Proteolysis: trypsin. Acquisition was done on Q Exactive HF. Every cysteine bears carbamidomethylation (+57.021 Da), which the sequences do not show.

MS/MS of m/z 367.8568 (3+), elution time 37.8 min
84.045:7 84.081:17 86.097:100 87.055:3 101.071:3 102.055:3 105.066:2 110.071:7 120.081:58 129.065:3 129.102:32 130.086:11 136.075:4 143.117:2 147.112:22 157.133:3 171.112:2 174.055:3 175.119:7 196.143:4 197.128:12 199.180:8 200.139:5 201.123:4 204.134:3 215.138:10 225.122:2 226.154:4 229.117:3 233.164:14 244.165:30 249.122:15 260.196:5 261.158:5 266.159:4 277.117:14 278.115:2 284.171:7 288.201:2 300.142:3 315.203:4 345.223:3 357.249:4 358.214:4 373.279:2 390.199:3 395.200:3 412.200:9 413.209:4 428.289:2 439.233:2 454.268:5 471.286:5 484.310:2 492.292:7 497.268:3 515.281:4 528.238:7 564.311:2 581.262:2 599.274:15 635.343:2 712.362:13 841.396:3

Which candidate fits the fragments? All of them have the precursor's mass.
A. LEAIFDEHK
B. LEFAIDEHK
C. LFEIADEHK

The answer is C. Matched ions (b and y): 4 for A, 6 for B and 10 for C.

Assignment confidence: secure
Fragment matches: 147.112 y1; 284.171 y2; 413.209 y3; 528.238 y4; 599.274 y5; 300.142 y5++; 712.362 y6; 841.396 y7; 261.158 b2; 390.199 b3; 129.102 y1-H2O; 130.086 y1-NH3; 266.159 y2-H2O; 395.200 y3-H2O; 581.262 y5-H2O; 412.200 y7-H2O++; 233.164 a2; 249.122 internal FE-CO; 277.117 internal FE; 84.045 immonium E-H2O; 84.081 immonium K-NH3; 86.097 immonium L/I; 102.055 immonium E; 110.071 immonium H; 120.081 immonium F